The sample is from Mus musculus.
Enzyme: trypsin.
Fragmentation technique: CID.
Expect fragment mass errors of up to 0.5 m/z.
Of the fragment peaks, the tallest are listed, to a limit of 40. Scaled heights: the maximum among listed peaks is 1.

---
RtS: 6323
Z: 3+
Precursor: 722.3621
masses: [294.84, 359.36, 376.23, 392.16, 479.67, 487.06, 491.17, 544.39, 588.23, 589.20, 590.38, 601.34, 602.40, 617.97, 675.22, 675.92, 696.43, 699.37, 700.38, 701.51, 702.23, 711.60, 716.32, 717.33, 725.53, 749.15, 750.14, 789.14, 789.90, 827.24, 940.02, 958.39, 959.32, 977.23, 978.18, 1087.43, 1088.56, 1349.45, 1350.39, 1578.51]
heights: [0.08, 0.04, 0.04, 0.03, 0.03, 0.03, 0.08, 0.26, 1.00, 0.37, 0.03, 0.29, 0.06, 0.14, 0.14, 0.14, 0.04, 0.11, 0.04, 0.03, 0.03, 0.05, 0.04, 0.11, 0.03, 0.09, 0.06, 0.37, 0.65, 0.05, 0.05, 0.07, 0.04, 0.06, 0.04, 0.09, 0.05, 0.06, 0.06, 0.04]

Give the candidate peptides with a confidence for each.
(+229.16)-ELEPEMEFDVEPDK(+229.16) (0.99)

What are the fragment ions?
294.84 [y3++] | 376.23 [y1] | 479.67 [b6++] | 491.17 [y2] | 544.39 [b7++] | 588.23 [y3] | 589.20 [y3 isotope] | 601.34 [b3] | 602.40 [b3 isotope] | 617.97 [b8++] | 675.22 [b9++] | 699.37 [y4-H2O] | 700.38 [y4-H2O isotope] | 717.33 [y4] | 789.14 [b11++] | 827.24 [b5] | 958.39 [b6] | 959.32 [b6 isotope] | 1087.43 [b7] | 1088.56 [b7 isotope] | 1349.45 [b9]

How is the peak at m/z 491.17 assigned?
Assignment for m/z 491.17: y2, i.e. the last 2 residues (DK), charge 1+.